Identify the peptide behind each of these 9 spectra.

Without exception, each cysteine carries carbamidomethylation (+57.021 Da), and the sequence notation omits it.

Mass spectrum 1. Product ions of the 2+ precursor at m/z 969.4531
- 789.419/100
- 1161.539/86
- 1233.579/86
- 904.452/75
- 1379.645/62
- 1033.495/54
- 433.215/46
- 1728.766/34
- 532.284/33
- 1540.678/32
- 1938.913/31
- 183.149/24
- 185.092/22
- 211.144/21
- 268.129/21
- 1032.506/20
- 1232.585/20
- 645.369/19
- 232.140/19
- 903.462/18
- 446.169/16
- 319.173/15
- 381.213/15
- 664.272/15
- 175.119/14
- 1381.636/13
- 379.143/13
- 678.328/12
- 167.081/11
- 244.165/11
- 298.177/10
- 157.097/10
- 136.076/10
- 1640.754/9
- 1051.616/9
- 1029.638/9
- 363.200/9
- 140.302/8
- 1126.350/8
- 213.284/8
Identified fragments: 175.119 y1 +R; 232.140 y2 +G; 319.173 y3 +S; 433.215 y4 +N; 532.284 y5 +V; 645.369 y6 +I; 789.419 y8 +GS; 903.462 y9 +N; 1032.506 y10 +E; 1161.539 y11 +E; 1232.585 y12 +A; 1379.645 y13 +F; 211.144 b2 +LP; 298.177 b3 +S; 381.213 b4-H2O; 183.149 a2; 157.097 PS-CO internal; 167.081 PS-H2O internal; 185.092 PS internal; 379.143 CFA internal; 446.169 PSTC internal; 664.272 PSTCFA internal
Top hit: LPSTCFAEENGSIVNSGR
ID confidence: confident
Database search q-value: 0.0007
Precursor neutral mass: 1936.892 Da

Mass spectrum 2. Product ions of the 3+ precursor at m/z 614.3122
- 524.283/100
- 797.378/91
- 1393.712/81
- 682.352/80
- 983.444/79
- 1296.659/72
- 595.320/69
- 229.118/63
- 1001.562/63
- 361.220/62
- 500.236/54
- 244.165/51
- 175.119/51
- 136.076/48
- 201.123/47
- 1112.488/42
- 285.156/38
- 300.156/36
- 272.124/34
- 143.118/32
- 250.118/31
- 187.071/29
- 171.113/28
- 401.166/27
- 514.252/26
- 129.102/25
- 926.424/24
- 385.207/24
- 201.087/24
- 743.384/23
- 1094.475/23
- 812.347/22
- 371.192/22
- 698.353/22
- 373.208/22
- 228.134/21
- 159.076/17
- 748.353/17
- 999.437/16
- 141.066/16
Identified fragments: 244.165 y2 +PK; 743.384 y6; 1296.659 y11; 1393.712 y12 +P; 171.113 b2 +VA; 285.156 b3 +N; 129.102 y1-H2O; 143.118 a2; 136.076 imm Y
Top hit: VANYPPDEVIHQSFPK
ID confidence: probable
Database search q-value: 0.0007
Precursor neutral mass: 1839.915 Da

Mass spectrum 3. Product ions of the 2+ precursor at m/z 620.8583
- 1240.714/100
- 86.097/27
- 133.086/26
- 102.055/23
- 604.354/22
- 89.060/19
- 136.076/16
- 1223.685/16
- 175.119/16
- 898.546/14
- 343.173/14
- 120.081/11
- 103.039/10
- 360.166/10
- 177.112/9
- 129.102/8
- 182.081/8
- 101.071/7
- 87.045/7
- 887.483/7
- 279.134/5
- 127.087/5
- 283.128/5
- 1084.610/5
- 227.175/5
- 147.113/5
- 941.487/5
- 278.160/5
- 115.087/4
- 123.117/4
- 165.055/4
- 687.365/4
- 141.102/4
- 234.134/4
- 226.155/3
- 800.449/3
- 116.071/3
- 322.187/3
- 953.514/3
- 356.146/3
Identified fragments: 175.119 y1 +R; 898.546 y9; 1084.610 y11 +AD; 343.173 b3 +RAD; 953.514 b10; 1240.714 precursor; 86.097 imm L/I; 101.071 imm Q
Top hit: RADAGAIVAQLR
ID confidence: probable
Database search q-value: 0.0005
Precursor neutral mass: 1239.702 Da

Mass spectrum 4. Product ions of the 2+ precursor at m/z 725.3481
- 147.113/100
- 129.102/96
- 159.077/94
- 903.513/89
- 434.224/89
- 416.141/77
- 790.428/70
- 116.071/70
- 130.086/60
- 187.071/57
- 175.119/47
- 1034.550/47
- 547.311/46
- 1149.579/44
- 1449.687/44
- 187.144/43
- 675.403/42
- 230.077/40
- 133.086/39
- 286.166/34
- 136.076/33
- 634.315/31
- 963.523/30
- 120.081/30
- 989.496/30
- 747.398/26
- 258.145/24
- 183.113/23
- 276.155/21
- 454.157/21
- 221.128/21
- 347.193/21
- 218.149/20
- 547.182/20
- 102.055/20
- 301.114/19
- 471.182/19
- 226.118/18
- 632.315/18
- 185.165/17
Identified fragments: 147.113 y1 +K; 276.155 y2 +E; 347.193 y3 +A; 434.224 y4 +S; 547.311 y5 +L; 675.403 y6 +K; 790.428 y7 +D; 903.513 y8 +L; 1034.550 y9 +M; 1149.579 y10 +D; 632.315 y11²⁺ +N; 187.071 b2 +DA; 301.114 b3 +N; 416.141 b4 +D; 547.182 b5 +M; 129.102 y1-H2O; 130.086 y1-NH3; 258.145 y2-H2O; 159.077 a2; 1449.687 precursor; 230.077 ND internal; 102.055 imm E
Top hit: DANDMLDKLSAEK
ID confidence: confident
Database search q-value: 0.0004
Precursor neutral mass: 1448.682 Da

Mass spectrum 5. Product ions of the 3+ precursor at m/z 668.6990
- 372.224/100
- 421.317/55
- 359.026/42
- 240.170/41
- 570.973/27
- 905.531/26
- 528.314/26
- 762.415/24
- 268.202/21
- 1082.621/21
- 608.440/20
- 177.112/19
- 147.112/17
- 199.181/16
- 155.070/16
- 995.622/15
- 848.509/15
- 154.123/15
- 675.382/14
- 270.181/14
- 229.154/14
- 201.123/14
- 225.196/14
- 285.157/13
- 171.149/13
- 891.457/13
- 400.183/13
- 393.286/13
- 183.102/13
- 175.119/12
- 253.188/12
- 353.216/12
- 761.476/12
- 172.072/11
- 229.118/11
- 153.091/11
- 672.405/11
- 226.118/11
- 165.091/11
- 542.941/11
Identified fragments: 147.112 y1 +K; 761.476 y7; 848.509 y8 +S; 905.531 y9 +G; 172.072 b2 +NG; 285.157 b3 +L; 400.183 b4 +D
Top hit: NGLDLILSGDTGSSTISLLK
ID confidence: probable
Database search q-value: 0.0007
Precursor neutral mass: 2003.075 Da

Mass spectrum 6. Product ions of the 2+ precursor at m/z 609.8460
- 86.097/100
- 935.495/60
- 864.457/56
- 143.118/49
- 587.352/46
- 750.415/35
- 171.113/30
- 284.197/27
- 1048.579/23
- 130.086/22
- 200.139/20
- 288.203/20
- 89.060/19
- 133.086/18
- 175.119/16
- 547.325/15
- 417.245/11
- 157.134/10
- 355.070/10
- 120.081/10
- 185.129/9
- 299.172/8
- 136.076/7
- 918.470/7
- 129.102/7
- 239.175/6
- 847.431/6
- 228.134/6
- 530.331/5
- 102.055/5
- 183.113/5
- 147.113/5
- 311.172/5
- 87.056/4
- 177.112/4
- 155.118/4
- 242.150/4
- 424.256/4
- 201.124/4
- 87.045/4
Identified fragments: 175.119 y1 +R; 288.203 y2 +L; 417.245 y3 +E; 530.331 y4 +I; 587.352 y5 +G; 750.415 y6 +Y; 864.457 y7 +N; 935.495 y8 +A; 1048.579 y9 +L; 171.113 b2 +GI; 284.197 b3 +L; 847.431 y7-NH3; 918.470 y8-NH3; 143.118 a2; 157.134 LA-CO internal; 185.129 LA internal; 299.172 LAN internal; 86.097 imm L/I; 87.056 imm N; 102.055 imm E; 136.076 imm Y
Top hit: GILANYGIELR
ID confidence: confident
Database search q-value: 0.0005
Precursor neutral mass: 1217.677 Da

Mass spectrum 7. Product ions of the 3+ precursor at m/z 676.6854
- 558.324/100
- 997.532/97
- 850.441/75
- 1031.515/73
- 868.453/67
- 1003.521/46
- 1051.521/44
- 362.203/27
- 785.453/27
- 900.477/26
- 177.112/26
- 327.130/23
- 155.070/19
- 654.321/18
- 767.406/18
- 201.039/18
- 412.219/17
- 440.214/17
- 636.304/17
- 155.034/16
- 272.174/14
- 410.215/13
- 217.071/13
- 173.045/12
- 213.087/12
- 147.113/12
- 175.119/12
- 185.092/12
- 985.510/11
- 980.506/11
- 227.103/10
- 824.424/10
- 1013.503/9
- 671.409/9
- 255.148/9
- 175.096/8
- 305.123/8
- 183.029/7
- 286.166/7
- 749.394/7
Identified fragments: 147.113 y1 +K; 362.203 y3 +SQ; 558.324 y5 +PV; 671.409 y6 +L; 785.453 y7 +N; 900.477 y8 +D; 997.532 y9 +P; 654.321 b6; 767.406 b7 +I; 868.453 b8 +T; 1031.515 b9 +Y; 980.506 y9-NH3; 410.215 b4-H2O; 636.304 b6-H2O; 749.394 b7-H2O; 850.441 b8-H2O; 1013.503 b9-H2O; 1003.521 a9; 185.092 PD-CO internal; 213.087 PD internal; 227.103 PE internal; 327.130 PDN internal; 412.219 PVSQ internal; 440.214 PDNL internal
Top hit: EAARPEITYPDNLPVSQK
ID confidence: confident
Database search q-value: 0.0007
Precursor neutral mass: 2027.034 Da

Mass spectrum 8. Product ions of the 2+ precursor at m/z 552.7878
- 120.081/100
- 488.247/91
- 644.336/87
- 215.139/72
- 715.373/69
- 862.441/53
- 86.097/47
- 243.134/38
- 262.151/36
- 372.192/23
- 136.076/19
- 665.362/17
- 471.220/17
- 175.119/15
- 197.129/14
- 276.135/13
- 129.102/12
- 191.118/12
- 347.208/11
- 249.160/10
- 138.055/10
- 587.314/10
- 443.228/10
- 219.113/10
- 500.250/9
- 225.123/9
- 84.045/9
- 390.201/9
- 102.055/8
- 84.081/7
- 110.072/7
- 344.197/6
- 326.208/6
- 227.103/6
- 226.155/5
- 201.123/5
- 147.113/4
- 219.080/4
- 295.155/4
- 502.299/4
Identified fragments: 175.119 y1 +R; 262.151 y2 +S; 488.247 y4 +PE; 587.314 y5 +V; 644.336 y6 +G; 715.373 y7 +A; 862.441 y8 +F; 243.134 b2 +EL; 390.201 b3 +F; 471.220 y4-NH3; 225.123 b2-H2O; 372.192 b3-H2O; 443.228 b4-H2O; 500.250 b5-H2O; 102.055 a1; 215.139 a2; 191.118 FA-CO internal; 197.129 VP internal; 219.113 FA internal; 227.103 PE internal; 276.135 FAG internal; 84.045 imm E-H2O; 86.097 imm L/I; 120.081 imm F
Top hit: ELFAGVPESR
ID confidence: confident
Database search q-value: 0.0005
Precursor neutral mass: 1103.561 Da

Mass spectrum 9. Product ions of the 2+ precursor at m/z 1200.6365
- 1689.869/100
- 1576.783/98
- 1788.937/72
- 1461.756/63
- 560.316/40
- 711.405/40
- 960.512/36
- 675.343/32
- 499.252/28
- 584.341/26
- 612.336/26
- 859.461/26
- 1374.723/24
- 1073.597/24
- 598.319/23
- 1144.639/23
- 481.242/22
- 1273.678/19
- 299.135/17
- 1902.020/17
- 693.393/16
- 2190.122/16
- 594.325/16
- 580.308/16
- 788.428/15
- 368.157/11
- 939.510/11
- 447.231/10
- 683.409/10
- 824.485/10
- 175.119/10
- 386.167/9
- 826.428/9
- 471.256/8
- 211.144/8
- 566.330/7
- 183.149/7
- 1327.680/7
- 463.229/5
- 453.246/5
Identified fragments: 175.119 y1 +R; 447.231 y4 +NSA; 560.316 y5 +I; 675.343 y6 +D; 788.428 y7 +I; 859.461 y8 +A; 960.512 y9 +T; 1073.597 y10 +L; 1144.639 y11 +A; 1273.678 y12 +E; 1374.723 y13 +T; 1461.756 y14 +S; 1576.783 y15 +D; 1689.869 y16 +I; 1788.937 y17 +V; 1902.020 y18 +I; 2190.122 y22; 211.144 b2 +LP; 499.252 b6; 612.336 b7 +I; 711.405 b8 +V; 824.485 b9 +I; 939.510 b10 +D; 1327.680 b14; 481.242 b6-H2O; 594.325 b7-H2O; 693.393 b8-H2O; 183.149 a2; 471.256 a6; 584.341 a7; 683.409 a8; 299.135 PSGG internal; 386.167 PSGGS internal
Top hit: LPSGGSIVIDSTEALTAIDINSAR
ID confidence: confident
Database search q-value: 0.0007
Precursor neutral mass: 2399.258 Da

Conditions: Protease: trypsin. The mass spectrometer used for acquisition was Q Exactive. Fragment peaks have been charge-reduced to 1+ wherever their charge could be determined.